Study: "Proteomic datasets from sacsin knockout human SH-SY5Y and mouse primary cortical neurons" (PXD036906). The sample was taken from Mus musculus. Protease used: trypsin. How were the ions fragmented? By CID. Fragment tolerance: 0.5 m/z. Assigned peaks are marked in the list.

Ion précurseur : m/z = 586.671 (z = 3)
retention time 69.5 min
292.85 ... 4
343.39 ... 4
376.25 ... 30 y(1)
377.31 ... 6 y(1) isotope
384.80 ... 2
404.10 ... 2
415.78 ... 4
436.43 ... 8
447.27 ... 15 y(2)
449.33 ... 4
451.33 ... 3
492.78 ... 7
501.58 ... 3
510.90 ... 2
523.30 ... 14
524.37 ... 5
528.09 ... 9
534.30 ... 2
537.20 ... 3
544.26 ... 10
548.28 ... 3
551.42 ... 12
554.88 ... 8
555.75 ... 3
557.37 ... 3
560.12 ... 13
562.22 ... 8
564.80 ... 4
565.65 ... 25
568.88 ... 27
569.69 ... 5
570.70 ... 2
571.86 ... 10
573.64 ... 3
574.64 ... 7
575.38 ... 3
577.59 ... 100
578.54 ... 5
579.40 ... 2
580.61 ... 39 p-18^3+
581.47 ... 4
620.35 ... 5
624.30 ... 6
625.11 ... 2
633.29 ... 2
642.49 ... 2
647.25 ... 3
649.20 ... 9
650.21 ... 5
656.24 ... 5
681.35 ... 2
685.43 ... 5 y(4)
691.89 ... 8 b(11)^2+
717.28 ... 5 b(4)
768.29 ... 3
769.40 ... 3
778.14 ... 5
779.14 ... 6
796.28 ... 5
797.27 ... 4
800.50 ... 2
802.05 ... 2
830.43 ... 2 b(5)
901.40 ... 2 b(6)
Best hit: [+229.1629]-DC[+57.0215]LVLATATHAK[+229.1629]
Confidence: 99%
Explained intensity: 22%; Protein: Gem-associated protein 5 (Gemin5, Q8BX17); Location: 864-875; Neutral mass: 1756.991 Da